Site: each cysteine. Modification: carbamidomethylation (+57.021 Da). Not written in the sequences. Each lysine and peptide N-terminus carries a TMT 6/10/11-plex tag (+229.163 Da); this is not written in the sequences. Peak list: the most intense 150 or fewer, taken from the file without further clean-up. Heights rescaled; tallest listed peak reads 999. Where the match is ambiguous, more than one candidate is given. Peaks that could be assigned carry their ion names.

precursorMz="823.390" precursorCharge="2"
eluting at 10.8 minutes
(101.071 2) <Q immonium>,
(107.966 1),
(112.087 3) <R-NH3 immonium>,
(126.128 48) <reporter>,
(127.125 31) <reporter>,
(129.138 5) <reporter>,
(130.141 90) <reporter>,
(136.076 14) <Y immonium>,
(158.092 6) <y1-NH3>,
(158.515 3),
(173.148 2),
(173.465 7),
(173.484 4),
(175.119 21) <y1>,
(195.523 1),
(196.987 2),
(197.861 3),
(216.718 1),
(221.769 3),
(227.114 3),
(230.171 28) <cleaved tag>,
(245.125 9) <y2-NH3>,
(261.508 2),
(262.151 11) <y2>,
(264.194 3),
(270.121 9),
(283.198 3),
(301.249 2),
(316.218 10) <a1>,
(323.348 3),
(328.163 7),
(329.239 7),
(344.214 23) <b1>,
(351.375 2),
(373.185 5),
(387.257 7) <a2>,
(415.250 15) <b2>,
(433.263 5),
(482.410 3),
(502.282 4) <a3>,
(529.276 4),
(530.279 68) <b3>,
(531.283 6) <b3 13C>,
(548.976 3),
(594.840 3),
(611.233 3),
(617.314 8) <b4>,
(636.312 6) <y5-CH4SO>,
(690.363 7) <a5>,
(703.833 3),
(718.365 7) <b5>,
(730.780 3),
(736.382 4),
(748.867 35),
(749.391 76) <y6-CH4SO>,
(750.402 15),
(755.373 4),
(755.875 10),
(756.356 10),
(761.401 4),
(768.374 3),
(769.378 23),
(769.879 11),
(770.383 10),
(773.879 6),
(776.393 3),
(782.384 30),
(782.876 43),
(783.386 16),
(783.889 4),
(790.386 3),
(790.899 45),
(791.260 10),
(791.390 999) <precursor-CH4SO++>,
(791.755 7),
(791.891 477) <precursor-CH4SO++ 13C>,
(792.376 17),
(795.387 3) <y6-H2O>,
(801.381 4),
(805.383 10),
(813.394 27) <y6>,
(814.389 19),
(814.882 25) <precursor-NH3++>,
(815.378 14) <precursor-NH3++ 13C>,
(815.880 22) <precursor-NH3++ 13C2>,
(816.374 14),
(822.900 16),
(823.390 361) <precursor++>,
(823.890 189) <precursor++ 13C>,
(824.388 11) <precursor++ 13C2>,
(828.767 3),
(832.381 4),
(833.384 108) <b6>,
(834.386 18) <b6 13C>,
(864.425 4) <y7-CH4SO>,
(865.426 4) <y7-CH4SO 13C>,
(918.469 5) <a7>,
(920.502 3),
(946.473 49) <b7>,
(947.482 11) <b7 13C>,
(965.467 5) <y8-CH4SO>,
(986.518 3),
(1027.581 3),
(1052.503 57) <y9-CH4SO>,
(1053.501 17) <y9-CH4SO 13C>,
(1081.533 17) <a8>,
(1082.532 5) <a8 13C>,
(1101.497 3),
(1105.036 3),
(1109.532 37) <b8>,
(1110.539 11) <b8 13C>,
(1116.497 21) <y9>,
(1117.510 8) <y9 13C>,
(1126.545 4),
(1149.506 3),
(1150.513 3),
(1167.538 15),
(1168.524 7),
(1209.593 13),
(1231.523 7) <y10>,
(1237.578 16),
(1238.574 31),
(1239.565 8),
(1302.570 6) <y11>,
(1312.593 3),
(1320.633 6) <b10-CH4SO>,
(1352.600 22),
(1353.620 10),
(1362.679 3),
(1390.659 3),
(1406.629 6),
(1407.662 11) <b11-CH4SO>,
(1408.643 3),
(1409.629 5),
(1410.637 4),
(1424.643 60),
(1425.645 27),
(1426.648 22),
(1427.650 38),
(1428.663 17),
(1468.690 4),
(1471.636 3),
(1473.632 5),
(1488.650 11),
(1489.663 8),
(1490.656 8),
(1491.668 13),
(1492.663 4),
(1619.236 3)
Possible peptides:
* NADSTDLYQM[+15.9949]SR, probability 0.99
Modifications: oxidation on M10; Chemical formula: C64[13C]4H109N18[15N]O26S; Intensity explained: 78%; Cleavages seen: 10 of 11; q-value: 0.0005; From protein: Dihydrolipoamide acetyltransferase component of pyruvate dehydrogenase complex (CHLRE_03g158900v5, A0A2K3DW88); Position in protein: 376-387; Taxon: Chlamydomonas reinhardtii; Residues whose order the peaks leave open: Q9-M10

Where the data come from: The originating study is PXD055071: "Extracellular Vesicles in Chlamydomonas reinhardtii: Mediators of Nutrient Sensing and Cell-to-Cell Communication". The sample was sourced from Chlamydomonas reinhardtii. Sample details: material: extracellular vesicles from culture medium. Digest: trypsin. The instrument was Orbitrap Fusion, and the fragmentation method was HCD.